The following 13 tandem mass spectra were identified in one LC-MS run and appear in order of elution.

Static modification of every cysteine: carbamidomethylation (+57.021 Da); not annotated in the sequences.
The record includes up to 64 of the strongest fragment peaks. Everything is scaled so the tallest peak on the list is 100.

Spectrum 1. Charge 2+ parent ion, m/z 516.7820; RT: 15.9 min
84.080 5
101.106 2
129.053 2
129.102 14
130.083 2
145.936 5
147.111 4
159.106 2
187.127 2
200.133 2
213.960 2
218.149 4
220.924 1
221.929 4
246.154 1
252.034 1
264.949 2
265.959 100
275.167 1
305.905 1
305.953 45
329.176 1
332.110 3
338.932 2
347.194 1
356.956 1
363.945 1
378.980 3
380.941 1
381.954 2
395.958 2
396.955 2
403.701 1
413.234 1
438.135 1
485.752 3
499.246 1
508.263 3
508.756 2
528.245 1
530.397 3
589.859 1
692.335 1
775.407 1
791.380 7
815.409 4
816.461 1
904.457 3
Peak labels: y1 (147.111) | y2 (218.149) | y3 (347.194) | y7 (791.380) | y8 (904.457) | b7 (815.409) | y1-H2O (129.102) | y3-H2O (329.176) | a1 (101.106) | prec-NH3^2 (508.263) | K-NH3 immonium (84.080)
Best candidate: KLDSEIEAK, highly likely, 90%
Calculated monoisotopic mass: 1031.5499 Da | Backbone bonds with an ion: 5 of 8 | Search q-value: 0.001

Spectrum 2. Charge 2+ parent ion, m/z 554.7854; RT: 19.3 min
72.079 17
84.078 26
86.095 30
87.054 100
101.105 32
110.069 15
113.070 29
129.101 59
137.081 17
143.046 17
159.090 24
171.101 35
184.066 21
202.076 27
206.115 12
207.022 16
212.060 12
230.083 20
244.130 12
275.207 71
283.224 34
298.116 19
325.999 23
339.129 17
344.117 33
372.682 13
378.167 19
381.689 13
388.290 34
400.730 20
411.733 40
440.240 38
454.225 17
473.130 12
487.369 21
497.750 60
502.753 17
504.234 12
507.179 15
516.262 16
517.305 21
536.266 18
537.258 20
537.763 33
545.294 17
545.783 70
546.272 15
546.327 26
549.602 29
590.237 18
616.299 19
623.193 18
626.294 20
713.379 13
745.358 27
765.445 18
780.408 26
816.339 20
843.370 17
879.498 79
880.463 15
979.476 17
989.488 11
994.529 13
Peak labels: y2 (275.207) | y3 (388.290) | y4 (487.369) | y6 (765.445) | y7^2 (411.733) | y8 (879.498) | y8^2 (440.240) | y9 (994.529) | b4 (344.117) | b5 (507.179) | y1-H2O (129.101) | b8-H2O (816.339) | a1 (87.054) | prec-H2O^2 (545.783) | prec-NH3^2 (546.272) | int. YDV (378.167) | V immonium (72.079) | L/I immonium (86.095) | K immonium (101.105)
Best candidate: NDGGYDVIKK, almost certain, 99%
Calculated monoisotopic mass: 1107.5560 Da | Backbone bonds with an ion: 8 of 9 | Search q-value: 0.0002

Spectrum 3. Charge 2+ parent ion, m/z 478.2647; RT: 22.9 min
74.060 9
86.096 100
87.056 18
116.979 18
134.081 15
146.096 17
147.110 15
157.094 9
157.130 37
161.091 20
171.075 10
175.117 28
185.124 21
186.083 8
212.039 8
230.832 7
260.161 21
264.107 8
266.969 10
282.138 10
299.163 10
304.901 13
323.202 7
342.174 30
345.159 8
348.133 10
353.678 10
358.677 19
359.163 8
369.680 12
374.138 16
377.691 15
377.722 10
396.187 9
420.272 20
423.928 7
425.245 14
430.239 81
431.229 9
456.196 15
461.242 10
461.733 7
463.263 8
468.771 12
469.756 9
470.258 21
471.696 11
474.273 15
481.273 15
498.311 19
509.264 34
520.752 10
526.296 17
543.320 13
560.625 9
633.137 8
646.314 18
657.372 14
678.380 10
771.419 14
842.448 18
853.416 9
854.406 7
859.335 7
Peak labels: y1 (175.117) | y4 (430.239) | y5 (543.320) | y6 (657.372) | y7 (771.419) | y8 (842.448) | b5 (526.296) | y7-NH3^2 (377.691) | b4-NH3 (396.187) | b5-NH3 (509.264) | a2 (157.130) | prec-NH3^2 (469.756) | int. NNL (342.174) | L/I immonium (86.096) | N immonium (87.056)
Best candidate: IANNLPSAR, highly likely, 90%
Calculated monoisotopic mass: 954.5247 Da | Backbone bonds with an ion: 6 of 8 | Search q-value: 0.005

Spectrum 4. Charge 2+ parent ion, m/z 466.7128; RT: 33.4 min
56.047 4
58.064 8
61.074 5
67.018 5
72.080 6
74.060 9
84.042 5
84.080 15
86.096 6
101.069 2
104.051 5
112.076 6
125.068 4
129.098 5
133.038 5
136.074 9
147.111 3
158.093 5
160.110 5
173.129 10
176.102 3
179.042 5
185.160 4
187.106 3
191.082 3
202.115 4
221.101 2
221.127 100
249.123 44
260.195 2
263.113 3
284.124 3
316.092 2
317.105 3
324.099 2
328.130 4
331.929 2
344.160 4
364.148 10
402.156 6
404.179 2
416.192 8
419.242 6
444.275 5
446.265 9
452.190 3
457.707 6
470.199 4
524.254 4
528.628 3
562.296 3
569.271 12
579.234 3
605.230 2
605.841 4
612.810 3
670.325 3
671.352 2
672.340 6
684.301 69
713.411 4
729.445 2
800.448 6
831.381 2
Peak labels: y1 (147.111) | y3 (470.199) | y4 (569.271) | y5 (684.301) | y6 (831.381) | y6^2 (416.192) | b2 (249.123) | b3 (364.148) | b5-H2O (605.230) | a1 (74.060) | a2 (221.127) | prec-H2O^2 (457.707) | int. CY (324.099) | V immonium (72.080) | K-NH3 immonium (84.080) | Y immonium (136.074)
Best candidate: TFDVCYK, highly likely, 95%
Calculated monoisotopic mass: 931.4110 Da | Backbone bonds with an ion: 5 of 6 | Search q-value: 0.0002

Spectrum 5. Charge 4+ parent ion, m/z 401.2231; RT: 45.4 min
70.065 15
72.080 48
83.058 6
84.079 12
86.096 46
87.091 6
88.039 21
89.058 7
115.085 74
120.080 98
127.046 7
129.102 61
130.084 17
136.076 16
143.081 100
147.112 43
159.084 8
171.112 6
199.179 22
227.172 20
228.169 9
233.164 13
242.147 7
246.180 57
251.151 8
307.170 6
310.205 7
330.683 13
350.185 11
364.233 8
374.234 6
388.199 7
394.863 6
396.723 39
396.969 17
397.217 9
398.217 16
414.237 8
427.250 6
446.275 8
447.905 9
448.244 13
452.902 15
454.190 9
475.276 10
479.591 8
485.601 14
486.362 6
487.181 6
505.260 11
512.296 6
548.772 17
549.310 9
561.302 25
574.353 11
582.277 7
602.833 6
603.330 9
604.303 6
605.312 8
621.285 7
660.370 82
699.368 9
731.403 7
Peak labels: y1 (147.112) | y2 (246.180) | y5 (505.260) | y7 (699.368) | y7^2 (350.185) | y8^2 (414.237) | y11^2 (602.833) | y12^3 (447.905) | y13^3 (485.601) | b3 (398.217) | b9^2 (549.310) | b12^3 (452.902) | y1-H2O (129.102) | y2-H2O (228.169) | a2 (233.164) | prec-H2O^4 (396.723) | prec-NH3^4 (396.969) | int. IH (251.151) | int. IHL (364.233) | int. PPSGD (454.190) | P immonium (70.065) | V immonium (72.080) | L/I immonium (86.096) | D immonium (88.039) | F immonium (120.080) | Y immonium (136.076) | prec-NH3^4 13C (397.217) | y12^3 13C (448.244) | y11^2 13C (603.330)
Best candidate: FIHLTYKPPSGDVK, almost certain, 99%
Calculated monoisotopic mass: 1600.8613 Da | Backbone bonds with an ion: 8 of 13 | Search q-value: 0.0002

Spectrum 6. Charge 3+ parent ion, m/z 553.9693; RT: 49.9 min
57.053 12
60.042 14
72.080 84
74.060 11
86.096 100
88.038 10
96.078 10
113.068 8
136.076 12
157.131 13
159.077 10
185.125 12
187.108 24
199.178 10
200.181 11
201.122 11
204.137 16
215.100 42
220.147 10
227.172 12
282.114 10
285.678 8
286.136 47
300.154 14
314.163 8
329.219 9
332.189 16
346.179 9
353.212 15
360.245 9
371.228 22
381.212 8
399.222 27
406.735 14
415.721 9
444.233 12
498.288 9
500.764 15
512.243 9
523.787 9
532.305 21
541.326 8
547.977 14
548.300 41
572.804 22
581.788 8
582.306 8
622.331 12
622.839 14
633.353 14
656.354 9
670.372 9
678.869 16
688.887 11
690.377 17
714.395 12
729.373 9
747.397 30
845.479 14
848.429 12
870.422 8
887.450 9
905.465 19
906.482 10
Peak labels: y1^2 (74.060) | y2 (204.137) | y4 (332.189) | y6 (532.305) | y7 (633.353) | y8 (690.377) | y9 (747.397) | y11 (905.465) | b2 (215.100) | b3 (286.136) | b4 (399.222) | b5 (498.288) | y10-H2O^2 (415.721) | y11-H2O (887.450) | y11-H2O^2 (444.233) | y14-H2O^2 (572.804) | y15-H2O^2 (622.331) | y16-H2O^2 (678.869) | y17-H2O^2 (714.395) | b4-H2O (381.212) | a2 (187.108) | a4 (371.228) | prec-NH3^3 (548.300) | int. GT (159.077) | int. TV (201.122) | int. DAL (300.154) | V immonium (72.080) | L/I immonium (86.096) | D immonium (88.038) | y15-H2O^2 13C (622.839)
Best candidate: VDALVSGIGTGGTVTGAGK, almost certain, 99%
Calculated monoisotopic mass: 1658.8839 Da | Backbone bonds with an ion: 12 of 18 | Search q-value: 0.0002

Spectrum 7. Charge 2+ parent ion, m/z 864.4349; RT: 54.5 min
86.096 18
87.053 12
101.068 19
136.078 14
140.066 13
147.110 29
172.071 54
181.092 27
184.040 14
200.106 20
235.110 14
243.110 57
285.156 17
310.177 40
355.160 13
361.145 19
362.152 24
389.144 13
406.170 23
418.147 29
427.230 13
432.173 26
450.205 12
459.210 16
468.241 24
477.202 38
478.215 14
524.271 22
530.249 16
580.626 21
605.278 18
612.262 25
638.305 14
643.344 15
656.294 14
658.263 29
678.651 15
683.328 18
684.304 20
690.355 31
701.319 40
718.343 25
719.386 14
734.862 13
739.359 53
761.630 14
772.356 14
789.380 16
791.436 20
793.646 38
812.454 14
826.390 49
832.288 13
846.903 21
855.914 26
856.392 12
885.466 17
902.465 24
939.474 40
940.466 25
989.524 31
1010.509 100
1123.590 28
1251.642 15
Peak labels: y1 (147.110) | y2 (310.177) | y4 (524.271) | y5 (638.305) | y6 (739.359) | y7 (826.390) | y8 (939.474) | y9 (1010.509) | y10 (1123.590) | y11 (1251.642) | b2 (172.071) | b3 (243.110) | b4 (406.170) | b5 (477.202) | b6 (605.278) | b7 (718.343) | b8 (789.380) | b9 (902.465) | b10 (989.524) | y13-NH3^2 (734.862) | b4-NH3 (389.144) | b7-NH3 (701.319) | b8-NH3 (772.356) | a7 (690.355) | prec-NH3^2 (855.914) | L/I immonium (86.096) | Y immonium (136.078)
Best candidate: GNAYAQIAISTNDVYK, almost certain, 99%
Calculated monoisotopic mass: 1726.8526 Da | Backbone bonds with an ion: 13 of 15 | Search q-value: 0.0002

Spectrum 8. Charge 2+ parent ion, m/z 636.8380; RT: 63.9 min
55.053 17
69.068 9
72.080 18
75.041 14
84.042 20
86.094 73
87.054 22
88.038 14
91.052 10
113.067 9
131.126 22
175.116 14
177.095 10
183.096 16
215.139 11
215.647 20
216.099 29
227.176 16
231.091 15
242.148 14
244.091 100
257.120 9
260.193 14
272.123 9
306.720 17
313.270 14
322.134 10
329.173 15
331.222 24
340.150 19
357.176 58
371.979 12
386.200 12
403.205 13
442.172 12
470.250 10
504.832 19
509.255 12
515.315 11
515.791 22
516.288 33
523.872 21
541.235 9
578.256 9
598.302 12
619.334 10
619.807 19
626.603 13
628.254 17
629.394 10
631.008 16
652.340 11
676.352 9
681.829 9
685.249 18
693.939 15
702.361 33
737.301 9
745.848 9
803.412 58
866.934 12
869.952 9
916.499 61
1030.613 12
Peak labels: y1 (175.116) | y3 (403.205) | y4 (516.288) | y5 (702.361) | y6 (803.412) | y7 (916.499) | b2 (244.091) | b3 (357.176) | b3-NH3 (340.150) | a1 (87.054) | a2 (216.099) | int. LT (215.139) | int. IL (227.176) | L/I immonium (86.094)
Best candidate: NEILTWINNR, almost certain, 99%
Calculated monoisotopic mass: 1271.6622 Da | Backbone bonds with an ion: 7 of 9 | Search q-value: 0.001

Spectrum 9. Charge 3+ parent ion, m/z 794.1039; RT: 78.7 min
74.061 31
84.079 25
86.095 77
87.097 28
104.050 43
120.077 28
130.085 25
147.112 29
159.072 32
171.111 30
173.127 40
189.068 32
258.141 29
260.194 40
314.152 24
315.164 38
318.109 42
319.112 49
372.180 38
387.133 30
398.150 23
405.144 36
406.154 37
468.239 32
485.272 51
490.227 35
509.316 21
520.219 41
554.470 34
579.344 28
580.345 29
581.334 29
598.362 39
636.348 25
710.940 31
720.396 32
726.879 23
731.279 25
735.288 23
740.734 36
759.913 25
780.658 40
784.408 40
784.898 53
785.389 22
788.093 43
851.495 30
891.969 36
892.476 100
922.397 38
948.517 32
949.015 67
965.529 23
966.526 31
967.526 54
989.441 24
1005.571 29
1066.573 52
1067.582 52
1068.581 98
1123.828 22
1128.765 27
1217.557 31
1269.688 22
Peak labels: y1 (147.112) | y1^2 (74.061) | y12^2 (636.348) | y17^2 (891.969) | y18^2 (948.517) | b2 (171.111) | b3 (258.141) | b5 (485.272) | b6 (598.362) | y1-NH3 (130.085) | y15-H2O^2 (784.898) | y15-NH3^2 (785.389) | b5-NH3 (468.239) | b6-H2O (580.345) | b6-NH3 (581.334) | prec-H2O^3 (788.093) | int. SNI (315.164) | L/I immonium (86.095) | y18^2 13C (949.015)
Best candidate: LGSNILPVTVDAHGNIAYDAIVK, highly likely, 90%
Calculated monoisotopic mass: 2379.2798 Da | Backbone bonds with an ion: 6 of 22 | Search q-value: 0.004

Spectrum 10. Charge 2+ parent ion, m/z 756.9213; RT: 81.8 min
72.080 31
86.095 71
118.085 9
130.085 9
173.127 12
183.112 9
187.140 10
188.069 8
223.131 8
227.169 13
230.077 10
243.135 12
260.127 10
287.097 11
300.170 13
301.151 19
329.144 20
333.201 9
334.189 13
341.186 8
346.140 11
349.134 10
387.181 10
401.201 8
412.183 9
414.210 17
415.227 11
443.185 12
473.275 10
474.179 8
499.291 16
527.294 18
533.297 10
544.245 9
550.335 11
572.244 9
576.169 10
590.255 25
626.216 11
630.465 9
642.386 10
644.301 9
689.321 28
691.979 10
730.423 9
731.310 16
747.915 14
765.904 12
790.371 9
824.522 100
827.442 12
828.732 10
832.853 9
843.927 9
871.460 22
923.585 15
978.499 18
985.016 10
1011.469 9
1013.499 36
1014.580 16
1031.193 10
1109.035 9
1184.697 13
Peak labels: y8 (824.522) | y9 (923.585) | y12 (1184.697) | y13^2 (642.386) | b3 (230.077) | b4 (329.144) | b6 (443.185) | b7 (590.255) | b8 (689.321) | y1-NH3 (130.085) | b7-H2O (572.244) | a4 (301.151) | prec-H2O^2 (747.915) | V immonium (72.080) | L/I immonium (86.095)
Best candidate: GGDVGGFVPGPLLSLK, highly likely, 90%
Calculated monoisotopic mass: 1511.8348 Da | Backbone bonds with an ion: 5 of 15 | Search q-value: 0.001
Probably co-isolated: IESAVGEFFSTIGR (2+, m/z 756.90): b2 (243.135) | b4 (401.201) | y5 (533.297) | y7 (827.442) | y9 (1013.499)

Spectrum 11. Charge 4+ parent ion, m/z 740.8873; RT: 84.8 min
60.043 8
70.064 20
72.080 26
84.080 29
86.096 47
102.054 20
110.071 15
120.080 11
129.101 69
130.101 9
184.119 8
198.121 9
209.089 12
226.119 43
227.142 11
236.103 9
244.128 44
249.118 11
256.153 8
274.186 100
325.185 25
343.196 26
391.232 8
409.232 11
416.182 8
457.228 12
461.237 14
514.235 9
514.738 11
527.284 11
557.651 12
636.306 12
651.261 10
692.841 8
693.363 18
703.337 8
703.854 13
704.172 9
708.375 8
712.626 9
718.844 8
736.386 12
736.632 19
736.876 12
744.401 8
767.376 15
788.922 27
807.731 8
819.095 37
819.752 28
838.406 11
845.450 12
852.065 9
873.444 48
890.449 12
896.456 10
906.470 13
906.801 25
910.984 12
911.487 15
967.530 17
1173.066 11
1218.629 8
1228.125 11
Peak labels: y2 (274.186) | y12^2 (788.922) | y13^2 (845.450) | y14^2 (910.984) | y15^2 (967.530) | y20^2 (1228.125) | y20^3 (819.095) | y21^3 (873.444) | y22^3 (906.470) | b2 (244.128) | b3 (343.196) | b11^2 (636.306) | b12^2 (692.841) | b22^3 (896.456) | b2-H2O (226.119) | b3-H2O (325.185) | prec-H2O^4 (736.386) | prec-NH3^4 (736.632) | int. KVY (391.232) | P immonium (70.064) | V immonium (72.080) | K-NH3 immonium (84.080) | L/I immonium (86.096) | E immonium (102.054) | H immonium (110.071) | F immonium (120.080) | prec-NH3^4 13C (736.876) | y22^3 13C (906.801) | y14^2 13C (911.487)
Best candidate: DKVYPEGTHIMIPWFERPVIYDVR, highly likely, 90%
Calculated monoisotopic mass: 2959.5055 Da | Backbone bonds with an ion: 8 of 23 | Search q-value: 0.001

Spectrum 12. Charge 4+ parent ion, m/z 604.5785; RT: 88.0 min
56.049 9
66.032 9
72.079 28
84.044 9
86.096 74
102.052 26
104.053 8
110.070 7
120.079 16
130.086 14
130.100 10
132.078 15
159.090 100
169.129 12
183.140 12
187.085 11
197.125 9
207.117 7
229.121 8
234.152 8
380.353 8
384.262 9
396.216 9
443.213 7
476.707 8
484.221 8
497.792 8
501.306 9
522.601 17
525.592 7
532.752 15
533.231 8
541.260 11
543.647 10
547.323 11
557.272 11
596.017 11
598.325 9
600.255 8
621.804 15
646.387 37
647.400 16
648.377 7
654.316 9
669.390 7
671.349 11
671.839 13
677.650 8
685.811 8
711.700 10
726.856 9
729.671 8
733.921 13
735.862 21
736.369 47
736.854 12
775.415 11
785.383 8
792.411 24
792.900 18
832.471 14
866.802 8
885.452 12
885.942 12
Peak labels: y5 (501.306) | y11^2 (621.804) | y12^2 (671.349) | y13^2 (735.862) | y14^2 (792.411) | y15^2 (885.452) | b4 (384.262) | b5 (547.323) | b6 (646.387) | b7 (832.471) | y1-NH3 (130.086) | y13-H2O^2 (726.856) | V immonium (72.079) | E-H2O immonium (84.044) | L/I immonium (86.096) | H immonium (110.070) | F immonium (120.079) | W immonium (159.090)
Best candidate: KAALYVWLEVEAHQFEPVASK, highly likely, 90%
Calculated monoisotopic mass: 2414.2634 Da | Backbone bonds with an ion: 8 of 20 | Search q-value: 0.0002

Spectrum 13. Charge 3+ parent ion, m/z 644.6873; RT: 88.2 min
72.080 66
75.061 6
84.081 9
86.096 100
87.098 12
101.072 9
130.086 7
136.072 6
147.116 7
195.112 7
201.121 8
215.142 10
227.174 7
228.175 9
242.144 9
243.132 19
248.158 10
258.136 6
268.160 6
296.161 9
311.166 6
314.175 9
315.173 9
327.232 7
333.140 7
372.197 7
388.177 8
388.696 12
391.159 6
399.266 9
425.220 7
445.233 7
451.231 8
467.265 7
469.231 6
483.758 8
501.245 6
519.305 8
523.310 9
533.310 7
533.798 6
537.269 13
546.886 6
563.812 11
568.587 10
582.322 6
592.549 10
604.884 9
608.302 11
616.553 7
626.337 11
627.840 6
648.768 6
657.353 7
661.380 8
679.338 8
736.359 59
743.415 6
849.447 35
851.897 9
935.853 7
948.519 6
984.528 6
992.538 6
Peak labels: y2 (248.158) | y5 (537.269) | y6 (608.302) | y7 (679.338) | y8 (736.359) | y9 (849.447) | y9^2 (425.220) | y10 (948.519) | b2 (243.132) | b10 (984.528) | y1-NH3 (130.086) | b3-H2O (296.161) | int. TV (201.121) | int. ASQT (388.177) | int. SMAT (391.159) | V immonium (72.080) | K-NH3 immonium (84.081) | L/I immonium (86.096) | L/I immonium 13C (87.098)
Best candidate: ELALGLASQTVLGAASMATK, highly likely, 90%
Calculated monoisotopic mass: 1931.0398 Da | Backbone bonds with an ion: 8 of 19 | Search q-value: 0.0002

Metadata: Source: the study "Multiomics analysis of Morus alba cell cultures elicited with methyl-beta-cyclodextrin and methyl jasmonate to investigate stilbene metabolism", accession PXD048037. The sample was taken from Morus alba. Recorded for this sample: material: suspension culture cells; extract: total protein, phenol extraction, tryptic digest. Proteins were proteolysed with trypsin. Acquired on 6550 iFunnel Q-TOF LC/MS with CID.